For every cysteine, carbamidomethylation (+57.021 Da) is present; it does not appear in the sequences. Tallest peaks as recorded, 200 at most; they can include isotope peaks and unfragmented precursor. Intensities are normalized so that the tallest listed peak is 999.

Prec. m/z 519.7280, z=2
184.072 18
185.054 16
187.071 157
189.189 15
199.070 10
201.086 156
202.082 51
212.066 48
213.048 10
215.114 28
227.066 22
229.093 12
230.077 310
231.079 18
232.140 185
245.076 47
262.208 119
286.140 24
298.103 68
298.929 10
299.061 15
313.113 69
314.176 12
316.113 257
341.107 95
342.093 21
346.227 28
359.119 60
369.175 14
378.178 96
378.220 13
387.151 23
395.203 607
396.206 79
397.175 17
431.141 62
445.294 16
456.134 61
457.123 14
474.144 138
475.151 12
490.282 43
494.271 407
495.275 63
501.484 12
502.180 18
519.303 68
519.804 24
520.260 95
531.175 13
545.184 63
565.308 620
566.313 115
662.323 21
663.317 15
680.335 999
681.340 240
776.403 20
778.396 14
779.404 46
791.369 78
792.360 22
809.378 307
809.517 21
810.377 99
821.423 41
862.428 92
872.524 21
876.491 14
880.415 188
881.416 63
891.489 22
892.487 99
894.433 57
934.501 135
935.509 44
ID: [Carbamyl]-DAEDAVYGR
Assignment confidence: 99%
Mods: carbamylation on the N-terminus
Elemental formula: C42H63N13O18
What each peak is: 680.335 y6; 565.308 y5; 395.203 y3; 494.271 y4; 230.077 b2; 809.378 y7; 316.113 AED internal; 681.340 y6 M+1; 880.415 y8; 232.140 y2; 187.071 DA internal; 201.086 AE internal; 474.144 b4; 566.313 y5 M+1; 810.377 y7 M+1; 378.178 y3-NH3; 341.107 b3-H2O; 396.206 y3 M+1; 791.369 y7-H2O; 298.103 AED-H2O internal; 545.184 b5; 881.416 y8 M+1; 495.275 y4 M+1; 456.134 b4-H2O; 359.119 b3; 202.082 a2; 212.066 b2-H2O; 245.076 ED internal; 215.114 y2-NH3; 286.140 DAV internal; 387.151 AEDA internal; 227.066 ED-H2O internal; 662.323 y6-H2O; 231.079 b2 M+1; 475.151 b4 M+1

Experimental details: Sample species: Homo sapiens. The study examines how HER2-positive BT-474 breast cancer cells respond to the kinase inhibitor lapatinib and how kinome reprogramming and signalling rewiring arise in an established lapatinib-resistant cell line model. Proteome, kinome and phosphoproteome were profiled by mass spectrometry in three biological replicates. BT-474 cell lysates digested; full proteome fractionated by hydrophilic strong anion exchange (24 fractions) and phosphopeptides enriched and fractionated (4 fractions); LC-MS/MS on a Q Exactive. The sample: strain: BT-474; material: cultured breast cancer cells; extract: full proteome, hydrophilic strong anion exchange fractionation; fraction: 18. The proteins had been digested by trypsin. Fragmentation mode: HCD.